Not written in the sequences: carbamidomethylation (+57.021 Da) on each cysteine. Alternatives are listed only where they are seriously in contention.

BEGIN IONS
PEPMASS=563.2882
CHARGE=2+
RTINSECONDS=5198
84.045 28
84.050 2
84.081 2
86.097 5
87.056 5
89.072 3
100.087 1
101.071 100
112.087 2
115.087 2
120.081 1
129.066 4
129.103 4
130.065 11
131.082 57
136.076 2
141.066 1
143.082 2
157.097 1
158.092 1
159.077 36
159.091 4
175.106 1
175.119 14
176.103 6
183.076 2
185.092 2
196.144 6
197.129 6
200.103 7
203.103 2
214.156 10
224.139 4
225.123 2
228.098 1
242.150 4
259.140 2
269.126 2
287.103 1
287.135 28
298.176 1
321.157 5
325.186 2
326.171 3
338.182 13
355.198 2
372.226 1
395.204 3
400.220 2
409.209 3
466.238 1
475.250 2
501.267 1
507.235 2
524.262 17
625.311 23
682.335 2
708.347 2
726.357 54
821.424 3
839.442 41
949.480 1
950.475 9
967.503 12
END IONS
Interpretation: SAQLTTWYR
Confidence in the match: 0.99
PTMs: none
Formula: C51H76N14O15
Error: +0.3 ppm
Matched intensity: 85%
Bond coverage: 7 of 8
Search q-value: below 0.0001
Protein: Uncharacterized protein (LtaPh_2211700, A0A640KGL0)
Position in protein: 88-96
Measured neutral mass: 1124.562 Da
Residues whose order the peaks leave open: S1-A2
Ion assignments:
* 84.045 = imm. Q-NH3
* 86.097 = imm. L/I
* 101.071 = imm. Q
* 112.087 = imm. R-NH3
* 131.082 = a2
* 136.076 = imm. Y
* 141.066 = b2-H2O
* 158.092 = y1-NH3
* 159.077 = b2
* 159.091 = imm. W
* 175.106 = internal TT-CO
* 175.119 = y1
* 185.092 = internal TT-H2O
* 200.103 = internal AQ
* 203.103 = internal TT
* 214.156 = internal QL-CO
* 242.150 = internal QL
* 259.140 = a3
* 269.126 = b3-H2O
* 287.135 = b3
* 321.157 = y2-NH3
* 338.182 = y2
* 372.226 = a4
* 400.220 = b4
* 475.250 = y7-H2O++
* 501.267 = b5
* 507.235 = y3-NH3
* 524.262 = y3
* 625.311 = y4
* 708.347 = y5-H2O
* 726.357 = y5
* 821.424 = y6-H2O
* 839.442 = y6
* 950.475 = y7-NH3
* 967.503 = y7

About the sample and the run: The study's record names Leishmania tarentolae and Trypanosoma cruzi cruzi. The proteins were cleaved with trypsin. The measurements were made on Q Exactive.